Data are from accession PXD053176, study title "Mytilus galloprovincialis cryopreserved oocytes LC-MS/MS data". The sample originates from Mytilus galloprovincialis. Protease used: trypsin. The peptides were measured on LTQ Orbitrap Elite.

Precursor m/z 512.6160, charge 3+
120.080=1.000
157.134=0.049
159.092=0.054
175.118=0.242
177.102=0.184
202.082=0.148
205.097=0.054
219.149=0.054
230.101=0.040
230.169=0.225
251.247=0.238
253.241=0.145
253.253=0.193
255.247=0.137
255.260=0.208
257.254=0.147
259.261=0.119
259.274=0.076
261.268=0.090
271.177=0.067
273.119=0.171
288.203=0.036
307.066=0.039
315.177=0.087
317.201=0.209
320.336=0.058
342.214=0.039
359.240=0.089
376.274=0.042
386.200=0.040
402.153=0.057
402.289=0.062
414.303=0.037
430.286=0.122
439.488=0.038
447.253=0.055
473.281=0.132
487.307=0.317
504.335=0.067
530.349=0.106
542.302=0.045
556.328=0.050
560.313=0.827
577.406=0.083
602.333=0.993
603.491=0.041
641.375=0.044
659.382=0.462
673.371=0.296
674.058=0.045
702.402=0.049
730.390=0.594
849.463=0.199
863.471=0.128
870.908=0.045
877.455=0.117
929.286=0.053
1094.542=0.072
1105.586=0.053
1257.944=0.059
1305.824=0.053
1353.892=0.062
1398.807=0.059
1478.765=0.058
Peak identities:
| m/z | ion |
|---|---|
| 120.080 | F immonium |
| 602.333 | b4 |
| 560.313 | y5 |
| 730.390 | b6 |
| 659.382 | y6 |
| 487.307 | b3 |
| 673.371 | b5 |
| 175.118 | y1 |
| 230.169 | intact tag |
| 317.201 | b1 |
| 849.463 | a7 |
| 177.102 | internal-GF-CO |
| 273.119 | internal-SNA |
| 202.082 | internal-SN |
| 473.281 | y4 |
| 863.471 | y8 |
| 430.286 | b2 |
| 877.455 | b7 |
| 359.240 | y3 |
| 271.177 | y2-NH3 |
| 402.289 | a2 |
| 205.097 | internal-GF |
| 702.402 | a6 |
| 542.302 | y5-H2O |
| 641.375 | y6-H2O |
| 386.200 | internal-SNAI |
| 342.214 | y3-NH3 |
| 288.203 | y2 |
Rank 1: [TMT6plex]-SLGN[Deamidated]AGFVSNAIR (very high, 99%)
Modified residues: a TMT 6/10/11-plex tag on the N-terminus and deamidation on N4 | Molecular formula: C64[13C]4H111N18[15N]O21 | Matched intensity: 71% | Backbone bonds with an ion: 12 of 12 | Residues whose order the peaks leave open: none